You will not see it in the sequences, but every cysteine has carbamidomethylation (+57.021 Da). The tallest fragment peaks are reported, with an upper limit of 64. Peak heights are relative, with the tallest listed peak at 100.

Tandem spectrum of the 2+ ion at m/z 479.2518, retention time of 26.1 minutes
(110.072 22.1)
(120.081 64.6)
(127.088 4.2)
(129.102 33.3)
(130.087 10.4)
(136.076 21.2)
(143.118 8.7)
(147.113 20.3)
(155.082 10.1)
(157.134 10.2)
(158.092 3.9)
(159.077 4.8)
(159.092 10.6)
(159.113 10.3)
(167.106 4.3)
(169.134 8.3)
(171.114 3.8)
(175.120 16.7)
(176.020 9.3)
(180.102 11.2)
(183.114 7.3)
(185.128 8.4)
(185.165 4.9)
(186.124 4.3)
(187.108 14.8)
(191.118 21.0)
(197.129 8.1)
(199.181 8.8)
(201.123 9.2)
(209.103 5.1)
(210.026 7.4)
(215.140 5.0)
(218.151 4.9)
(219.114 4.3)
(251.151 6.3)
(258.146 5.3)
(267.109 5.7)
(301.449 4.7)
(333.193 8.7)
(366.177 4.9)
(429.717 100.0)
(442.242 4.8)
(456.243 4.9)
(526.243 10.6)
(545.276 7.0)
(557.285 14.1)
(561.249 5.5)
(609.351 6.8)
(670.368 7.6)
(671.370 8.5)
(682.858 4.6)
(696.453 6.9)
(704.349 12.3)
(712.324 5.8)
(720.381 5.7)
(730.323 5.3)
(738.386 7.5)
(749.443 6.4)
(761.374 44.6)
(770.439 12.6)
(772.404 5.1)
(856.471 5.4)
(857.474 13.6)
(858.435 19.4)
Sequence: VPGFSHWK
Estimated probability: 99%
Could also be: n/a
Calculated monoisotopic mass: 956.4868 Da
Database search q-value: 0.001
Annotated peaks:
- 110.072: imm H
- 120.081: imm F
- 127.088: int. PG-28
- 129.102: y1-18
- 130.087: y1-17
- 147.113: y1
- 155.082: int. PG
- 159.092: imm W
- 169.134: a2
- 197.129: b2
- 333.193: y2
- 429.717: y7^2
- 526.243: int. PGFSH
- 557.285: y4
- 704.349: y5
- 712.324: int. PGFSHW
- 761.374: y6
- 858.435: y7

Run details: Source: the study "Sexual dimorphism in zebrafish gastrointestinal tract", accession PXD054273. Source organism: Danio rerio. GI tract homogenized in 1% SDS with sonication; proteins run ~2 cm into 12% SDS-PAGE, in-gel reduction, alkylation and trypsin digestion; peptides extracted with formic acid/acetonitrile; label-free LC-MS/MS on Q Exactive HF. Conditions of this sample: material: gastrointestinal tract. The peptides result from digestion with trypsin. Acquired on Q Exactive HF with HCD.